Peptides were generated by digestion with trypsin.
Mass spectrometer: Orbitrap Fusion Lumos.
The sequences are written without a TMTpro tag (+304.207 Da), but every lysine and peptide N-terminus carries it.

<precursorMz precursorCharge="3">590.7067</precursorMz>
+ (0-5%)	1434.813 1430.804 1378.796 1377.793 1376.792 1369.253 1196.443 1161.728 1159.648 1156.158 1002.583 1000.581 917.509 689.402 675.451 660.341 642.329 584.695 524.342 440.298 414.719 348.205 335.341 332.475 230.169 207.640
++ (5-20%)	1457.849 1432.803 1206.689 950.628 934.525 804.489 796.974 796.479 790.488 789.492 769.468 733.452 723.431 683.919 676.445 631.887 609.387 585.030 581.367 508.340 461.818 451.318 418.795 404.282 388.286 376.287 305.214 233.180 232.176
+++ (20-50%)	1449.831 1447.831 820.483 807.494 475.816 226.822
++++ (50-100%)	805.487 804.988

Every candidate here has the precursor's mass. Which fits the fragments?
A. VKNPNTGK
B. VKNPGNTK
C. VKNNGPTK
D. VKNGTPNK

A fits best.

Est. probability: 99%
Assignments: 305.214 [whole tag], 376.287 [a1+], 404.282 [b1+], 418.795 [b2++], 451.318 [y1+], 475.816 [b3++], 508.340 [y2+], 524.342 [b4++], 581.367 [b5++], 584.695 [precursor-H2O+++], 585.030 [precursor-NH3+++], 609.387 [y3+], 631.887 [b6++], 683.919 [y7++], 723.431 [y4+], 820.483 [y5+], 934.525 [y6+], 950.628 [b3+], 1161.728 [b5+]